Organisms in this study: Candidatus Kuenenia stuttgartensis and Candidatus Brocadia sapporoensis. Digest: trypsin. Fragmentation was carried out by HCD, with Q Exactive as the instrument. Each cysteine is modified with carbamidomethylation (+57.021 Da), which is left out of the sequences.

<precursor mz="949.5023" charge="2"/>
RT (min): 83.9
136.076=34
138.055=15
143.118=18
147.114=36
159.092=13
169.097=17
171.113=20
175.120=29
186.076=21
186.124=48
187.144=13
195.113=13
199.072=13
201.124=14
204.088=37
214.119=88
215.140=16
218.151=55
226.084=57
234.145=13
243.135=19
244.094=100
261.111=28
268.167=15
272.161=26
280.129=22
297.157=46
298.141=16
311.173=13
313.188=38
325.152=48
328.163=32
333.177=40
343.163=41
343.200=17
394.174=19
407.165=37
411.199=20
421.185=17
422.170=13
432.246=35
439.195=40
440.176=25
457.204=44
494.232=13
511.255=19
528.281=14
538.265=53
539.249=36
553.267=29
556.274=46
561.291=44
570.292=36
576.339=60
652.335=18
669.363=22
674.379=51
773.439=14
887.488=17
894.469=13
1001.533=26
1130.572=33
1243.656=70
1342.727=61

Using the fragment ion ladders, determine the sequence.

The precursor m/z of 949.5023 at charge 2+ translates to a neutral mass of 1896.990 Da.

The y-ion series, read from the C-terminus, with a start of 19.018 (water plus a proton):
y1 147.114: +128.096 = K
y2 218.151: +71.037 = A
y3 333.177: +115.026 = D
y4 432.246: +99.069 = V
y5 561.291: +129.045 = E
y6 674.379: +113.088 = L/I
y7 773.439: +99.060 = V
y8 887.488: +114.049 = N
y9 1001.533: +114.045 = N
y10 1130.572: +129.039 = E
y11 1243.656: +113.084 = L/I
y12 1342.727: +99.071 = V
From the final y ion to the full peptide (MH+): 555.27 = a gap, left open

b series, read from the N-terminus, starting from a proton (1.007):
b2 244.094: +243.087 = tentatively D + Q, or E + N, or G + W, order unknown
b3 343.163: +99.069 = V
b4 457.204: +114.041 = N
b5 556.274: +99.070 = V

Combined: [243.087 Da]VNVVLENNVLEVDAK. These steps give only the mass of each gap. Leu and Ile weigh the same, so both are written L.

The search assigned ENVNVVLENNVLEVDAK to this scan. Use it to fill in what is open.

EN accounts for the 243.087 gap (calc. 243.086).
The whole peptide comes to 1896.979 Da, against 1896.990 measured.

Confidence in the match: 0.99
Identified fragments:
147.114  y1
218.151  y2
333.177  y3
432.246  y4
561.291  y5
674.379  y6
773.439  y7
887.488  y8
1001.533  y9
1130.572  y10
1243.656  y11
1342.727  y12
244.094  b2
343.163  b3
457.204  b4
556.274  b5
201.124  y2-NH3
226.084  b2-H2O
325.152  b3-H2O
439.195  b4-H2O
440.176  b4-NH3
538.265  b5-H2O
539.249  b5-NH3
528.281  a5
186.124  int. NV-CO
214.119  int. NV
215.140  int. LE-CO
243.135  int. LE
313.188  int. VNV
328.163  int. NVN